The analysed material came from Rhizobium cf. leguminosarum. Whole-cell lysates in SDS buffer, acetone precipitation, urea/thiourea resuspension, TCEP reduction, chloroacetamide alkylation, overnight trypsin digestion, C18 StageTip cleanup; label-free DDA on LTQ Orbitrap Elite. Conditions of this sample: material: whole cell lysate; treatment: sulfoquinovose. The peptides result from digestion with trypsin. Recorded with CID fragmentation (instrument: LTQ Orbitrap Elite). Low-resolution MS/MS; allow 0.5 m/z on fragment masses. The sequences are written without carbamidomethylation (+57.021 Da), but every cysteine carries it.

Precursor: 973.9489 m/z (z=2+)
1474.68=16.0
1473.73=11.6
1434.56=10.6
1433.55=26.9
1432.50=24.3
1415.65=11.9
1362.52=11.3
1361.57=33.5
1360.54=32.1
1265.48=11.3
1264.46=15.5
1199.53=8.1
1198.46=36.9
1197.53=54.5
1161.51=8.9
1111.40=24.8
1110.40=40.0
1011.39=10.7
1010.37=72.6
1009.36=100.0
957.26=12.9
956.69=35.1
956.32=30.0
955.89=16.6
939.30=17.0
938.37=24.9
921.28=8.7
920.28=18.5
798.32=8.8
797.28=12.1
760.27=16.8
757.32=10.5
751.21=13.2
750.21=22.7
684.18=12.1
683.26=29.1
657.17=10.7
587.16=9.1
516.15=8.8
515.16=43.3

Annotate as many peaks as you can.
515.16	y_4
516.15	y_4 M+1
587.16	b_5
683.26	y_6
684.18	y_6 M+1
750.21	b_6
751.21	b_6 M+1
797.28	y_7
920.28	b_8-H2O
938.37	b_8
939.30	b_8 M+1
1009.36	y_9
1010.37	y_9 M+1
1110.40	y_10
1111.40	y_10 M+1
1197.53	y_11
1198.46	y_11 M+1
1264.46	b_11
1265.48	b_11 M+1
1360.54	y_12
1361.57	b_12
1362.52	b_12 M+1
1432.50	b_13
1433.55	b_13 M+1
1473.73	y_13

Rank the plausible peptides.
MDQVLYSTPDNPAPENR
Reliability: 99%

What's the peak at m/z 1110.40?
That's y_10 at m/z 1110.40, in other words the last 10 residues (TPDNPAPENR), charge 1+.

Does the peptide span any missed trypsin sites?
No missed cleavages.

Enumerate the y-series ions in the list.
y4, y6, y7, y9, y10, y11, y12 and y13.

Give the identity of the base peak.
m/z 1009.36 is labelled y_9, which refers to the last 9 residues (PDNPAPENR), charge 1+.